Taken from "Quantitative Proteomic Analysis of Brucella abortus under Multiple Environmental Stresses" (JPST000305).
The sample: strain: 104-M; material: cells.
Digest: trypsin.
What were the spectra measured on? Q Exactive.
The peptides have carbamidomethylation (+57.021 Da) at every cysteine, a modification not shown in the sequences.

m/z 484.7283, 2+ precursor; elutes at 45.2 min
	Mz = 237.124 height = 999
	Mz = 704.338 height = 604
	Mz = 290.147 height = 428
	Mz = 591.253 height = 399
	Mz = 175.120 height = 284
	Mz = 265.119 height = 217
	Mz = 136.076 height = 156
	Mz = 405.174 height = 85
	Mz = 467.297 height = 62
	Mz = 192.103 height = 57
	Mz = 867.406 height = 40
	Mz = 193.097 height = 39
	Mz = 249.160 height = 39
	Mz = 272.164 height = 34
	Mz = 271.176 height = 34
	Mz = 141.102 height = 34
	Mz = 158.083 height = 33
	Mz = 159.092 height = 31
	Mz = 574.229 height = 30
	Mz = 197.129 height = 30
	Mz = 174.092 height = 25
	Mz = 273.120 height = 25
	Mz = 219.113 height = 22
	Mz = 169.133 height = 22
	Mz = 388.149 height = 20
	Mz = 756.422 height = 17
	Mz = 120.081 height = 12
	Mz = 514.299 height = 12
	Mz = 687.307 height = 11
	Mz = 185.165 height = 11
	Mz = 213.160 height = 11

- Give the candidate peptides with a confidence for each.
  TYIWDDR
ID confidence: firm
Other contenders: n/a

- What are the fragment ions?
  136.08 immonium Y, 159.09 immonium W, 175.12 y1, 237.12 a2, 265.12 b2, 273.12 y2-NH3, 290.15 y2, 388.15 y3-NH3, 405.17 y3, 574.23 y4-NH3, 591.25 y4, 687.31 y5-NH3, 704.34 y5, 867.41 y6